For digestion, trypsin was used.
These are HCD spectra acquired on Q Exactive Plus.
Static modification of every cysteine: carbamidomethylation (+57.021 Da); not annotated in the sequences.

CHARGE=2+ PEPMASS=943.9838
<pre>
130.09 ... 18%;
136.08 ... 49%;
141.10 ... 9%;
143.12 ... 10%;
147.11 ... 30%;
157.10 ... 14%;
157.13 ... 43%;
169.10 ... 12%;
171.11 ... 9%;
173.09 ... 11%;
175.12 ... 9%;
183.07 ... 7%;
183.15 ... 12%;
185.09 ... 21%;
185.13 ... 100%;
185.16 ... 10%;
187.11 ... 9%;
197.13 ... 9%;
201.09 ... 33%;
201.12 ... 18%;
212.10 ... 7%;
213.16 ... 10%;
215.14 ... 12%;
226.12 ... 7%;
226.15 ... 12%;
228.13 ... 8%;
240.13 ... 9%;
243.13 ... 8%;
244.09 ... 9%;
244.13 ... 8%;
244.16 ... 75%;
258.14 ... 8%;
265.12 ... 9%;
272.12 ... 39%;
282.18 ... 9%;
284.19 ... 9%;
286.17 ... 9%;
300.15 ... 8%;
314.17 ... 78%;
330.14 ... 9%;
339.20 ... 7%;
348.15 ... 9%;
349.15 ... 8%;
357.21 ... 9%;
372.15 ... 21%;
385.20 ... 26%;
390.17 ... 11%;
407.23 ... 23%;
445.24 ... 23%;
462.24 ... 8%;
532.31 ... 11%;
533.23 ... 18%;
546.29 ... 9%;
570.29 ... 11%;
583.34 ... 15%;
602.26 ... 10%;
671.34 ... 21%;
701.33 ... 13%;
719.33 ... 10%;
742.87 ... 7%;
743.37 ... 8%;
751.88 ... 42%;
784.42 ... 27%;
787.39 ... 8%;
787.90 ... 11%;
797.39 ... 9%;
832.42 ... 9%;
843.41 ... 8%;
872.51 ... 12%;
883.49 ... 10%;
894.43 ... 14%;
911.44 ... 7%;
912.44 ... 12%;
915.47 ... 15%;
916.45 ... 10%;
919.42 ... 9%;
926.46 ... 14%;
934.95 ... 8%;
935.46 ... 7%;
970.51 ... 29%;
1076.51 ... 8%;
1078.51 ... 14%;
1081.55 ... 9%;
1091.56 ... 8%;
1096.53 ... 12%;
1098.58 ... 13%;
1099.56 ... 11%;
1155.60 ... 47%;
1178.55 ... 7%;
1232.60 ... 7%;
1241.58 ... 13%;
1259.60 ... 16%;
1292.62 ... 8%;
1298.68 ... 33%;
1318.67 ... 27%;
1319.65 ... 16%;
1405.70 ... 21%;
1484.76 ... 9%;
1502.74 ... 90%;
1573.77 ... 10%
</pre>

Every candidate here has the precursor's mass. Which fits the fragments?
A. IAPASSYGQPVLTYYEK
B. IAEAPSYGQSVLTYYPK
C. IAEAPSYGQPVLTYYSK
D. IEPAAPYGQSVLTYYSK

Which one? B, IAEAPSYGQSVLTYYPK. Matching the b and y ions to the spectrum gives 4 for A, 19 for B, 13 for C and 3 for D.

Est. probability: 99%
Marked peaks:
130.09  y1-NH3
136.08  imm Y
141.10  int AP-CO
147.11  y1
157.10  int PS-CO
157.13  a2
169.10  int AP
173.09  int AE-CO
183.07  int AE-H2O
185.09  int PS
185.13  b2
185.16  int VL-CO
187.11  int SV
197.13  int LT-H2O
201.09  int AE
213.16  int VL
215.14  int LT
226.15  y2-H2O
244.16  y2
265.12  int TY
272.12  int AEA
286.17  a3
314.17  b3
330.14  int PSY-H2O
348.15  int PSY
349.15  int YGQ
357.21  a4
385.20  b4
407.23  y3
533.23  int PSYGQ
570.29  y4
671.34  y5
742.87  y13-H2O^2
743.37  y13-NH3^2
751.88  y13^2
784.42  y6
787.39  y14^2
787.90  y14^2 iso1
843.41  y15-NH3^2
883.49  y7
935.46  p-NH3^2
970.51  y8
1081.55  y9-NH3
1098.58  y9
1155.60  y10
1318.67  y11
1405.70  y12
1502.74  y13
1573.77  y14